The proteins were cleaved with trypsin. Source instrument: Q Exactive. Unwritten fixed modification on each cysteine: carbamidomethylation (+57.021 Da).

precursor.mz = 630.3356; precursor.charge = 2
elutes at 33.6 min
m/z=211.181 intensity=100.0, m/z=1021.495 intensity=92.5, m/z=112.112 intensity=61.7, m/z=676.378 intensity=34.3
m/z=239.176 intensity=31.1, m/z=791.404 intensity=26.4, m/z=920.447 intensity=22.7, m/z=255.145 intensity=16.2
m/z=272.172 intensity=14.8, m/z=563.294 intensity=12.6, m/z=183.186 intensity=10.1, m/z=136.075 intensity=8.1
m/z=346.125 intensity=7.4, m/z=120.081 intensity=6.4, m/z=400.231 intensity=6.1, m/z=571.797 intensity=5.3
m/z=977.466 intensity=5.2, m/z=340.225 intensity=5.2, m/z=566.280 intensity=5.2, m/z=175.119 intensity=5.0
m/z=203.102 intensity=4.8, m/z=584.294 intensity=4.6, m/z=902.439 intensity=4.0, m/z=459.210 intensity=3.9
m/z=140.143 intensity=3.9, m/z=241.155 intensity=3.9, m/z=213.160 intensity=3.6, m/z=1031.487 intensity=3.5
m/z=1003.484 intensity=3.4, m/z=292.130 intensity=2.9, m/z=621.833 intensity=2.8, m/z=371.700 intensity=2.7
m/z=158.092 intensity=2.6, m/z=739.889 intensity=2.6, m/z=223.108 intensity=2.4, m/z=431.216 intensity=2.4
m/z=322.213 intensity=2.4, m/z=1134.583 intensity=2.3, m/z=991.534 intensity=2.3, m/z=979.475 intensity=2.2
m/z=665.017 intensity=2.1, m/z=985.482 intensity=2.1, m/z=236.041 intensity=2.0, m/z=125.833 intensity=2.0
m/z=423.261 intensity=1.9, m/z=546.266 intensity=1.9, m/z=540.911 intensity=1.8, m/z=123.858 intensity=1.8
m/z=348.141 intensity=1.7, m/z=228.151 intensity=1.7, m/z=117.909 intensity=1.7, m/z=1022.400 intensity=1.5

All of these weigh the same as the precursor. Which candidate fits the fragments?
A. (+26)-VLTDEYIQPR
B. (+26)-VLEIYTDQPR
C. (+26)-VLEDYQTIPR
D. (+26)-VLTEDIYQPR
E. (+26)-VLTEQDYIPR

It's D: (+26)-VLTEDIYQPR. Looking at matched b and y ions, we get 10 for A, 6 for B, 5 for C, 12 for D and 8 for E.

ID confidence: probable
Fragment ions: a2 (211.181), y8 (1021.495), y5 (676.378), b2 (239.176), y6 (791.404), y7 (920.447), y2-NH3 (255.145), y2 (272.172), y4 (563.294), immonium Y (136.075), TED internal (346.125), y3 (400.231), b3 (340.225), b5-H2O (566.280), y1 (175.119), b5 (584.294), y7-H2O (902.439), LTED internal (459.210), y8-H2O (1003.484), YQ internal (292.130), y1-NH3 (158.092), b3-H2O (322.213), y9 (1134.583), y4-NH3 (546.266)